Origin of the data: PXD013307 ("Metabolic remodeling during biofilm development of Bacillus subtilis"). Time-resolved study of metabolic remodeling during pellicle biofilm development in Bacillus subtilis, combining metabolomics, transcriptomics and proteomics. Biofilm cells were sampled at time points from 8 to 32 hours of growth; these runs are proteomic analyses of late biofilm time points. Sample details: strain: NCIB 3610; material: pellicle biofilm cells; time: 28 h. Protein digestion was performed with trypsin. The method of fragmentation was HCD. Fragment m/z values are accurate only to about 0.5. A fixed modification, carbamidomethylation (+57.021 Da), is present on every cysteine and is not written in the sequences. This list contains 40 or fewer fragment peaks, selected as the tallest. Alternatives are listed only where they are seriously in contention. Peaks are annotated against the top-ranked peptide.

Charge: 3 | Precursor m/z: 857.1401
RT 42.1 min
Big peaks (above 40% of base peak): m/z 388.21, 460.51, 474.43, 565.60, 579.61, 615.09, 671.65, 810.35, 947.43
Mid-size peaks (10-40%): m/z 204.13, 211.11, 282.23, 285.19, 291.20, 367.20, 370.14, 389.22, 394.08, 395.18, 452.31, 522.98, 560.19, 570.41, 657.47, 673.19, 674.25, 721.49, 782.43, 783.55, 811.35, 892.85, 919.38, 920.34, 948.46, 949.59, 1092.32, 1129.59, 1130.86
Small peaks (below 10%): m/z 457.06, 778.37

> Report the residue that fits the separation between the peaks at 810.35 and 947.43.
Spacing 137.08 -> histidine (H), residue mass 137.06.

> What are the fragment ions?
y2 +GK = 204.13 | y3 +S = 291.20 | y4 +P = 388.21 | y6 +GD = 560.19 | y13 = 1129.59 | y13(2+) = 565.60 | b7 = 810.35 | b8 +H = 947.43 | b8(2+) = 474.43 | b9(2+) +P = 522.98 | b10(2+) +I = 579.61 | b15(2+) = 778.37 | b18(2+) +ATG = 892.85 | y4-18 = 370.14 | a7 = 782.43 | a8 = 919.38 | y14(2+) or b11(2+) = 615.09 | y15(2+) or b12(2+) = 671.65 | y7 or b6 = 673.19 | y4+i = 389.22 | b7+i = 811.35 | b8+i = 948.46

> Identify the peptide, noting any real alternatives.
RFQLAGHHPIALVGGATGLIGDPSGK
Posterior probability: 0.99
Could also be: n/a